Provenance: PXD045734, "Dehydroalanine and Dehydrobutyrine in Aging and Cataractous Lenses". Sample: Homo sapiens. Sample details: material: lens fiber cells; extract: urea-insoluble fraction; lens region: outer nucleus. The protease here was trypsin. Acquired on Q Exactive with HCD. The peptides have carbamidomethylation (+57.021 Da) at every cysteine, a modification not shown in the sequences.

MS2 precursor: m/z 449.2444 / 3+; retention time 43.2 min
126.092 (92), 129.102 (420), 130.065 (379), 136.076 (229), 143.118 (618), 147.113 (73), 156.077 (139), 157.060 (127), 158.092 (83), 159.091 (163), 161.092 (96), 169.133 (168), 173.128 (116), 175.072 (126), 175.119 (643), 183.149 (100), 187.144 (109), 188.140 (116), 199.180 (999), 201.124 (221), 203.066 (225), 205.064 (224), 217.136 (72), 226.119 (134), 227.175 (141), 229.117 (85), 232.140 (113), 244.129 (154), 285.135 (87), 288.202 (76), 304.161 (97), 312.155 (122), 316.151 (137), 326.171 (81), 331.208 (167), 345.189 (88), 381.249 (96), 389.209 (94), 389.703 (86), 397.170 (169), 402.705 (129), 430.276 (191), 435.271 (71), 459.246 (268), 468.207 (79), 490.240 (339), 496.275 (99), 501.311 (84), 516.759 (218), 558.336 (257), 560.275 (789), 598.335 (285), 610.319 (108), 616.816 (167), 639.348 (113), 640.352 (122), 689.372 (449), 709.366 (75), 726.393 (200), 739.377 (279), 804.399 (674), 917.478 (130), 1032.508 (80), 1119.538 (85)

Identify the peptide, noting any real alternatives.
1. LISDIN[Deamidated]KAWER | confident

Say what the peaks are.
{"y1-NH3": 158.092, "imm. W": 159.091, "internal IS-CO": 173.128, "internal SD-CO": 175.072, "y1": 175.119, "a2": 199.180, "internal IS": 201.124, "internal SD": 203.066, "b2": 227.175, "internal DI": 229.117, "internal N[Deamidated]K": 244.129, "y2": 304.161, "internal ISD": 316.151, "y5++": 345.189, "y6++": 402.705, "y7++": 459.246, "y3": 490.240, "y8++": 516.759, "y9++": 560.275, "y10++": 616.816, "y5": 689.372, "y6": 804.399, "y7": 917.478, "y8": 1032.508, "y9": 1119.538}